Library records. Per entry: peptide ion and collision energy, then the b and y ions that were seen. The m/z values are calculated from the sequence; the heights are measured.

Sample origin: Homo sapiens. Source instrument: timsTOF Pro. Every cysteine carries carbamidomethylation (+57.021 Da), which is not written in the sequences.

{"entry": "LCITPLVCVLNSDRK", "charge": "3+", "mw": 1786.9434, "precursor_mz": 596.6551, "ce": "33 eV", "mz": [274.122,303.214,366.704,387.206,418.241,488.254,496.253,505.273,545.787,585.307,602.329,619.316,650.856,698.391,701.380,732.400,757.922,797.459,831.468,837.937,957.490,991.499,1090.567,1169.642,1203.651,1283.685,1300.704,1401.752], "rel_int": [0.492,0.508,0.387,0.414,0.309,0.409,0.950,0.127,0.199,0.398,0.254,0.790,0.890,0.271,0.580,1.000,0.238,0.398,0.795,0.221,0.055,0.635,0.547,0.066,0.122,0.304,0.122,0.221], "label": ["b2","y2","y6^2+","b3","y3","b4","y8^2+","y4","y9^2+","b5","y10^2+","y5","y11^2+","b6","y12^2+","y6","y13^2+","b7","y7","y14^2+","b8","y8","y9","b10","y10","b11","y11","y12"]}

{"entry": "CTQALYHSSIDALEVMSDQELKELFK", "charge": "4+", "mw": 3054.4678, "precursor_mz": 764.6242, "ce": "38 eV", "mz": [294.181,389.247,390.144,407.265,461.181,574.265,618.827,664.403,730.846,737.329,906.529,961.420,1048.035,1075.480,1149.615,1236.647], "rel_int": [0.567,0.612,0.791,0.627,0.687,0.702,1.000,0.507,0.716,0.343,0.896,0.612,0.388,0.209,0.612,0.418], "label": ["y2","y6^2+","b3","y3","b4","b5","y10^2+","y5","b13^2+","b6","y7","b8","y18^2+","b19^2+","y9","y10"]}

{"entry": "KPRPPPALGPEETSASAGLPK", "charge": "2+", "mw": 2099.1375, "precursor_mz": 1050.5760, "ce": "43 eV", "mz": [226.155,244.166,382.256,572.340,1140.652], "rel_int": [0.677,0.615,1.000,0.769,0.400], "label": ["b2","y2","b3","y6","b11"]}

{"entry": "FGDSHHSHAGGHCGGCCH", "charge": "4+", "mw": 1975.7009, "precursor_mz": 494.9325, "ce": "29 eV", "mz": [316.107,375.609,444.139,476.138,533.159,536.679,590.181,605.208,717.254,750.212,1001.313], "rel_int": [1.000,0.828,0.980,0.929,0.879,0.748,0.959,0.576,0.222,0.414,0.121], "label": ["y2","y6^2+","y7^2+","y3","y4","y10^2+","y5","y11^2+","y13^2+","y6","y9"]}

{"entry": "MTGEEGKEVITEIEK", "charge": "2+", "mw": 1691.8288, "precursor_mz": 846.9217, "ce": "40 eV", "mz": [233.095,276.155,518.282,548.202,619.330,732.414,961.430,1088.620,1175.561,1274.684], "rel_int": [1.000,0.562,0.513,0.125,0.488,0.513,0.688,0.125,0.625,0.488], "label": ["b2","y2","y4","b5","y5","y6","b9","y9","b11","y11"]}

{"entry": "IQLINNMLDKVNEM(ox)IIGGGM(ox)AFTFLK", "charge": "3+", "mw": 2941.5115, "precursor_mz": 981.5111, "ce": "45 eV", "mz": [242.150,355.234,437.231,468.318,508.313,522.763,579.305,582.361,696.404,698.884,726.419,827.444,836.923,893.466,1044.518,1124.065,1157.602,1181.086,1238.108], "rel_int": [1.000,0.731,0.317,0.577,0.356,0.096,0.240,0.221,0.231,0.442,0.212,0.365,0.096,0.519,0.231,0.356,0.231,0.539,0.106], "label": ["b2","b3","y7^2+","b4","y4","y10^2+","y11^2+","b5","b6","b12^2+","y6","b7","b14^2+","b15^2+","y10","y20^2+","y11","y21^2+","y22^2+"]}